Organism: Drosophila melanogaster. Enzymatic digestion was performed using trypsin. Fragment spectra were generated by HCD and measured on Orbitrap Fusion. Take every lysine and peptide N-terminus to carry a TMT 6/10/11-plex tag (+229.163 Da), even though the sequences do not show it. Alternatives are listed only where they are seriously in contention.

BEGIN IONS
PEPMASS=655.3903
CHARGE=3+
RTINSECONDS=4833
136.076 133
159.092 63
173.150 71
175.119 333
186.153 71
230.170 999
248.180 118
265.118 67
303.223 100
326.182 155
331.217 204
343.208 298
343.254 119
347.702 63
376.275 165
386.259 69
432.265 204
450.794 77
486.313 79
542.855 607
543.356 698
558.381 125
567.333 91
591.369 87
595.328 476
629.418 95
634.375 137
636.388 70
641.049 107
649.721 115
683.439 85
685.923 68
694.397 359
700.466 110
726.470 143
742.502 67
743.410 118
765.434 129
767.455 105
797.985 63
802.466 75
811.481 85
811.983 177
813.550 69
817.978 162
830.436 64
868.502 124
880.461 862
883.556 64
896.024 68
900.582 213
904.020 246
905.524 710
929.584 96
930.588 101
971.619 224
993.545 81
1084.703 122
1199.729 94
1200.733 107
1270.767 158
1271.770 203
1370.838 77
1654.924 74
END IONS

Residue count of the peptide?
A total of 14 residues.

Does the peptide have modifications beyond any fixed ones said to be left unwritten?
None to report.

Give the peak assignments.
y1+ +R at 175.12, y3+ +PA at 343.21, y4+ +K at 700.47, y5+ +L at 813.55, y6+ +S at 900.58, y6++ at 450.79, y7+ +A at 971.62, y7++ at 486.31, y8+ +L at 1084.70, y8++ at 542.86, y9+ +D at 1199.73, y10+ +A at 1270.77, b1+ +T at 331.22, b2+ +T at 432.27, b3+ +Y at 595.33, b4+ +V at 694.40, b5+ +A at 765.43, b6+ +D at 880.46, b7+ +L at 993.55, b11++ at 811.48, y3-NH3+ at 326.18, y4-NH3+ at 683.44, y6-NH3+ at 883.56, y9-H2O++ at 591.37, a1+ at 303.22, a3+ at 567.33, precursor-NH3+++ at 649.72, int TY at 265.12, int SLK at 558.38, int ASLK at 629.42, imm(Y) at 136.08, cleaved tag at 230.17, y8++ 13C at 543.36, y9+ 13C at 1200.73, y10+ 13C at 1271.77

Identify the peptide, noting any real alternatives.
  TTYVADLASLKPAR [99%]